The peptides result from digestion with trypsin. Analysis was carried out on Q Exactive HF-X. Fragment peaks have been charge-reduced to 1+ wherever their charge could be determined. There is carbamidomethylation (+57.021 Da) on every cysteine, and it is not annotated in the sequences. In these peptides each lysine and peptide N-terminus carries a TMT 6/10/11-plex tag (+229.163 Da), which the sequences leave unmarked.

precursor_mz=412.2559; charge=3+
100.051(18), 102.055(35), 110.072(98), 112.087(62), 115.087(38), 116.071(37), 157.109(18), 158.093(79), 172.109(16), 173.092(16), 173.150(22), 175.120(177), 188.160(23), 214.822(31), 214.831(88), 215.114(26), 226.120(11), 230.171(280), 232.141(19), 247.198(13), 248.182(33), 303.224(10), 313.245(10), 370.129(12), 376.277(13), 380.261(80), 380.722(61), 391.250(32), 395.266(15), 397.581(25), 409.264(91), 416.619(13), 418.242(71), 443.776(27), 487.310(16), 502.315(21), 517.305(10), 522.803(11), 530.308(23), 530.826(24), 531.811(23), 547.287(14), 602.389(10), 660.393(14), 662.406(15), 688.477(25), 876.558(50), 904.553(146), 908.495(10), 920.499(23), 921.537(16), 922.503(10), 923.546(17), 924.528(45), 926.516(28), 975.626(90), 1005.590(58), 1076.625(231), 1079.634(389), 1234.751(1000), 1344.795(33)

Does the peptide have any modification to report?
No modifications to list.

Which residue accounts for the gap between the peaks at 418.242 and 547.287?
Difference 129.045, in line with glutamate (E) (residue mass 129.043).

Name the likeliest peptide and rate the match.
TKESVGR
Match confidence: high, 98%

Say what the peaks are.
imm(E) at 102.055, imm(R-NH3) at 112.087, y(1)-H2O at 157.109, y(1)-NH3 at 158.093, y(1) at 175.120, y(2)-NH3 at 215.114, cleaved tag at 230.171, y(2) at 232.141, a(1) at 303.224, b(3)++ at 409.264, y(4) at 418.242, b(4)-H2O++ at 443.776, b(5)++ at 502.315, b(6)++ at 530.826, y(5) at 547.287, b(2) at 688.477, a(4) at 876.558, b(4) at 904.553, parent at 1234.751

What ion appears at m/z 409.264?
At m/z 409.264 the ion is b(3)++, which denotes the first 3 residues (TKE), charge 2+.

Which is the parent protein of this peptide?
Nesprin-2 (SYNE2, Q8WXH0), residues 5776 to 5782.

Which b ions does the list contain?
b2, b3, b4, b5 and b6.

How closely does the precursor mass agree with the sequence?
Computed m/z 412.2555, giving +1.0 ppm error.